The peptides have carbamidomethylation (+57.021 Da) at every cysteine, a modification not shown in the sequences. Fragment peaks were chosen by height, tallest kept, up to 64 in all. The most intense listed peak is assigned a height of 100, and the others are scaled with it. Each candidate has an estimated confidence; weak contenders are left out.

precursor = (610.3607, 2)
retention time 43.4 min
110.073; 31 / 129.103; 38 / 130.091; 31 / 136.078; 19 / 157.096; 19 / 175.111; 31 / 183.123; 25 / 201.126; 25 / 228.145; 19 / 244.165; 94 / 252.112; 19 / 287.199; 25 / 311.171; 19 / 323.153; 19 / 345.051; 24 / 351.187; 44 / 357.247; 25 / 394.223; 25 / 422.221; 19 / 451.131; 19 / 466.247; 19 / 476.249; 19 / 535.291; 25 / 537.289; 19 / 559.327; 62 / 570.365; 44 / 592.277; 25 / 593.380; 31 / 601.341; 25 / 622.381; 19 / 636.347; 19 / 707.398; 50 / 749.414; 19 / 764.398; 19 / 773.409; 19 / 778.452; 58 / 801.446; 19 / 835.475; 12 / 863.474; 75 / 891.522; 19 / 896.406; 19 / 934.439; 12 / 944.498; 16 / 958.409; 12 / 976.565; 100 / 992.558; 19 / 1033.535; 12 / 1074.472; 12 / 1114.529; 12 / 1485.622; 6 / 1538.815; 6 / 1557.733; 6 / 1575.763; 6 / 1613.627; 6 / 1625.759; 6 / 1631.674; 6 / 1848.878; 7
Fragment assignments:
244.17 y2 +PK
357.25 y3 +I
570.37 y6 +GGV
778.45 y8 +AH
707.40 b8
764.40 b9 +G
863.47 b10 +V
976.57 b11 +I
129.10 y1-H2O
311.17 b4-H2O
835.48 a10
110.07 imm. H
Putative peptide: AGVTIAHGGVIPK
P(correct): 99%
Elemental formula: C55H94N16O15; Theoretical neutral mass: 1218.7085 Da; Measured neutral mass: 1218.707 Da; Termini: one end was not made by the enzyme; Stretches of unproven order: A1-I5, A6-H7, P12-K13

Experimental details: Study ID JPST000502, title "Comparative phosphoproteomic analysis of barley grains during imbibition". Experimental condition: organism: Hordeum vulgare; strain: Golden Promise; material: embryo; extract: phosphopeptide enrichment (HAMMOC, titania). The peptides come from proteins digested with trypsin. Acquired on TripleTOF 5600.